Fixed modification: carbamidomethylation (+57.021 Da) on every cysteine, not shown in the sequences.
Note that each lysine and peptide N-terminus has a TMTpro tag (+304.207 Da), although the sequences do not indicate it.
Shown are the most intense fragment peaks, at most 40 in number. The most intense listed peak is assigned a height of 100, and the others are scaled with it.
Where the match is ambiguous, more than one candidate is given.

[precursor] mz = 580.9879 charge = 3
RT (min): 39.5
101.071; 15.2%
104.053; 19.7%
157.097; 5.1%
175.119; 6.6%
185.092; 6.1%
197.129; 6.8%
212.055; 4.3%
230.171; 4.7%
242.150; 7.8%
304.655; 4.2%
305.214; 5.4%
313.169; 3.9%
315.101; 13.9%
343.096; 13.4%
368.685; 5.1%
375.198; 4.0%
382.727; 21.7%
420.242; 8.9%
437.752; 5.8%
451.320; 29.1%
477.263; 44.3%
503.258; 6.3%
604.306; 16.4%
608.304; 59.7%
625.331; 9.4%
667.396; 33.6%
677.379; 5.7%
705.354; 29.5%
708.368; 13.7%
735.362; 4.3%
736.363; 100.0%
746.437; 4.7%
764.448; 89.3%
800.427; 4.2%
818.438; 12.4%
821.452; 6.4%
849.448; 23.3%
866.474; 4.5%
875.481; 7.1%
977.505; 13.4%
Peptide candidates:
1. DGMQLQPSEK 0.99
Calculated monoisotopic mass: 1739.9373 Da
Precursor mass error: +2.6 ppm
Species: Mus musculus
Precursor neutral mass: 1739.942 Da
Residues whose order the peaks leave open: S8-E9
Ion assignments:
mz,ion
451.320,y1
667.396,y3
764.448,y4
382.727,y4++
420.242,b1
477.263,b2
608.304,b3
736.363,b4
849.448,b5
977.505,b6
746.437,y4-H2O
875.481,y5-NH3
437.752,y5-H2O++
708.368,a4
821.452,a5
157.097,internal PS-CO
185.092,internal PS
242.150,internal QL
101.071,Q immonium
104.053,M immonium
305.214,tag ion

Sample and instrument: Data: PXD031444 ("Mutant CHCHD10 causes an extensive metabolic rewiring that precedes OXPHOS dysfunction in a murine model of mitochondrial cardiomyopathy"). Sample origin: Mus musculus. Proteins were proteolysed with trypsin. Instrument = Orbitrap Fusion Lumos; fragmentation = HCD.